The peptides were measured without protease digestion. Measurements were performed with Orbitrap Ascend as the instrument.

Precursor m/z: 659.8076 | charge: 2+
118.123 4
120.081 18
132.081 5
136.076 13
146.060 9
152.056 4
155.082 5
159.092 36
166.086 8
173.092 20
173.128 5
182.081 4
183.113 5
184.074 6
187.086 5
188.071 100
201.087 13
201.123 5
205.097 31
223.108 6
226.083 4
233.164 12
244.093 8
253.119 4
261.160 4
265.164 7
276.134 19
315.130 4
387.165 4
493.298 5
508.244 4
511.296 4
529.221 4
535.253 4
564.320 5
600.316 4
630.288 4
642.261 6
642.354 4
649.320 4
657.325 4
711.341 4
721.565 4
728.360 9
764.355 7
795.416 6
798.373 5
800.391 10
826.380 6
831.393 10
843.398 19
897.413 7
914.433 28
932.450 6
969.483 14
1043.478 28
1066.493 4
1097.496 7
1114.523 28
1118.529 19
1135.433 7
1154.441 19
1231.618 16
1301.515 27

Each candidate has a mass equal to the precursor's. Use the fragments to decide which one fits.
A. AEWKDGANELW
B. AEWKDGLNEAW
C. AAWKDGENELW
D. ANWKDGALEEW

Answer: B (AEWKDGLNEAW). Matches among the b and y ions: 7 for A, 11 for B, 2 for C and 2 for D.

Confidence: 0.99
Ions assigned: 159.092 Imm-W, 205.097 y1, 1043.478 b9, 914.433 b8, 1114.523 b10, 173.092 a2, 276.134 y2, 1118.529 y9, 201.087 b2, 800.391 b7, 1097.496 b10-NH3, 897.413 b8-NH3, 932.450 y8, 187.086 y1-H2O, 315.130 NEA internal, 387.165 b3, 630.288 b5